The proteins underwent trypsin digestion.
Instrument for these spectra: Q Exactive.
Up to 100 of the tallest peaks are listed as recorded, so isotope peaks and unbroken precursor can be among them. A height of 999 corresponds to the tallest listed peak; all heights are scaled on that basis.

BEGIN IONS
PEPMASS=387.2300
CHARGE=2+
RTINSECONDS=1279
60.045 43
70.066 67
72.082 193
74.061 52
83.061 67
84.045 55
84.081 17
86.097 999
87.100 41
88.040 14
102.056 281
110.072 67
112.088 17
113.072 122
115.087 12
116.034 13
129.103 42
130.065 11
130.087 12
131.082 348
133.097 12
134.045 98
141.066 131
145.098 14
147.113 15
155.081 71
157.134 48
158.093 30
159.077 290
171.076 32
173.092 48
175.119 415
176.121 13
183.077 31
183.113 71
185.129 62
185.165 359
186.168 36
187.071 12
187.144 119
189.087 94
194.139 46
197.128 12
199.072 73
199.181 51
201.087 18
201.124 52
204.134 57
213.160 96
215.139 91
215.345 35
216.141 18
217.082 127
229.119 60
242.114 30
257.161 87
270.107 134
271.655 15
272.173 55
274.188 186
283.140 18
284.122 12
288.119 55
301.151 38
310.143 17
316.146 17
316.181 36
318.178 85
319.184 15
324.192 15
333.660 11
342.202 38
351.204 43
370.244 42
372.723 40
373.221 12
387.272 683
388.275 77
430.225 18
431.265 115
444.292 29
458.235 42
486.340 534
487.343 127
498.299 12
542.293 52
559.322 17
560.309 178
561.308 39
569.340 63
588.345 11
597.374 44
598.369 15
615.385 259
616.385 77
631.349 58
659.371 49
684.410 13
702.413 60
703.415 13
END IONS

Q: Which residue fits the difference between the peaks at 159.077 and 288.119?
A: The peaks are 129.042 apart, matching glutamate (E) with residue mass 129.043.

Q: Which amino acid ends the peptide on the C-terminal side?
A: Residue: arginine (R).

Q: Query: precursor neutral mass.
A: Subtract 1.00728 from the m/z and multiply the result by 2: 772.445 Da.

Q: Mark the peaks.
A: immonium S (60.045), immonium V (72.082), immonium E-18 (84.045), immonium L/I (86.097), immonium L/I M+1 (87.100), immonium E (102.056), immonium R-17 (112.088), a2 (131.082), b2-18 (141.066), y1-17 (158.093), b2 (159.077), y1 (175.119), y1 M+1 (176.121), int(VL-28) (185.165), int(VL-28) M+1 (186.168), int(SE-28) (189.087), int(SE-18) (199.072), int(EV-28) (201.124), int(VL) (213.160), int(SE) (217.082), int(EV) (229.119), y2-17 (257.161), b3-18 (270.107), y2 (274.188), b3 (288.119), int(EVL-18) (324.192), int(EVL) (342.202), y3-17 (370.244), y4 (486.340), y4 M+1 (487.343), y5-18 (597.374), y5 (615.385), y5 M+1 (616.385), y6-18 (684.410), y6 (702.413), y6 M+1 (703.415)

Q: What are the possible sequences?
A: ASEVLVR (0.98)

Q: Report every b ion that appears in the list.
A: b2 and b3.

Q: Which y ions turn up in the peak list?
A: y1, y2, y4, y5 and y6.

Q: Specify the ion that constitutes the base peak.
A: The m/z 86.097 peak is immonium L/I, meaning the immonium ion of leucine or isoleucine.